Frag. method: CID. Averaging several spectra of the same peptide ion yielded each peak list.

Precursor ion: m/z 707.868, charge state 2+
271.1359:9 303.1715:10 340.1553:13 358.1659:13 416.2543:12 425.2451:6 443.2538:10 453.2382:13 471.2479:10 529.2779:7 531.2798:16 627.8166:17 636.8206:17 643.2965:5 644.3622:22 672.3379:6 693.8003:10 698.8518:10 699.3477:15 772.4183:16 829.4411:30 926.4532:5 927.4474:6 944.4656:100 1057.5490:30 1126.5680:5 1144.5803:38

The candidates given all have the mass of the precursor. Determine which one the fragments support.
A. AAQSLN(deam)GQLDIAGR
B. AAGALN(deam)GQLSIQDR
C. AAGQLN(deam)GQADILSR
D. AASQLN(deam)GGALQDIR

A fits best.

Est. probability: 99%
Labelled peaks: 271.1359 b3 | 303.1715 y3 | 340.1553 b4-H2O | 358.1659 b4 | 416.2543 y4 | 443.2538 a5 | 453.2382 b5-H2O | 471.2479 b5 | 529.2779 y10^2 | 531.2798 y5 | 627.8166 y12-H2O^2 | 636.8206 y12^2 | 643.2965 b7 | 644.3622 y6 | 672.3379 y13^2 | 698.8518 prec-H2O^2 | 699.3477 prec-NH3^2 | 772.4183 y7 | 829.4411 y8 | 926.4532 y9-H2O | 927.4474 y9-H2O isotope | 944.4656 y9 | 1057.5490 y10 | 1126.5680 y11-H2O | 1144.5803 y11